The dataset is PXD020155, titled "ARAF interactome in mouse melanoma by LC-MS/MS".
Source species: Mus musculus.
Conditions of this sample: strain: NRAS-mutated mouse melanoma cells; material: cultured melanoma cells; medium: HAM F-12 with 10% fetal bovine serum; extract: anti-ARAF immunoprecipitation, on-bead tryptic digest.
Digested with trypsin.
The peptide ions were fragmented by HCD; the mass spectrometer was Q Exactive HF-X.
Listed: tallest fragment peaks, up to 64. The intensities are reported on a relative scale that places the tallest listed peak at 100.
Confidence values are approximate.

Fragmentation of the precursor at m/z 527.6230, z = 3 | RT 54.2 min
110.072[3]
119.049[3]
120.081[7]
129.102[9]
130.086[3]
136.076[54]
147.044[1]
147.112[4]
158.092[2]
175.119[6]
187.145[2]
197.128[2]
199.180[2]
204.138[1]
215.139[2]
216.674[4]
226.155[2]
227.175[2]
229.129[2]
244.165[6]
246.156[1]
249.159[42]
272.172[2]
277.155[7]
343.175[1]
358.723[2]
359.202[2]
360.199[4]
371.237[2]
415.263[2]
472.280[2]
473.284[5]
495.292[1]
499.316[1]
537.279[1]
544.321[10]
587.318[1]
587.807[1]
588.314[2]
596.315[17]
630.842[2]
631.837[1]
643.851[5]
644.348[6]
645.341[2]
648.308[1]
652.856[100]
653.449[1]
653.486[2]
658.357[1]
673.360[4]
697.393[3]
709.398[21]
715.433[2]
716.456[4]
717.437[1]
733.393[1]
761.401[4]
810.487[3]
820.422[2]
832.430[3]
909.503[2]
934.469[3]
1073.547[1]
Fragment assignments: 120.081 [immonium F], 136.076 [immonium Y], 158.092 [y1-NH3], 175.119 [y1], 187.145 [LT-CO internal], 197.128 [LT-H2O internal], 199.180 [IL-CO internal], 215.139 [LT internal], 227.175 [IL internal], 229.129 [y2-NH3], 246.156 [y2], 249.159 [a2], 277.155 [b2], 343.175 [y3-NH3], 360.199 [y3], 371.237 [LTR internal], 473.284 [y4], 537.279 [y9-NH3^2], 544.321 [y5], 587.807 [y10-NH3^2], 588.314 [y10-NH3^2 M+1], 596.315 [y10^2], 643.851 [y11-H2O^2], 644.348 [y11-NH3^2], 652.856 [y11^2], 673.360 [y6], 709.398 [y12^2], 934.469 [y8], 1073.547 [y9-NH3]
Possible sequences:
1. YILTRNFEALNAR: 99%
Chemical formula: C71H113N21O20; Cleavages seen: 10 of 12; Protein: Chromodomain-helicase-DNA-binding protein 4 (Chd4, Q6PDQ2); Position in protein: 981-993; Species: Mus musculus; Neutral mass: 1579.847 Da; Residues the ladder does not order: T4-R5, N6-F7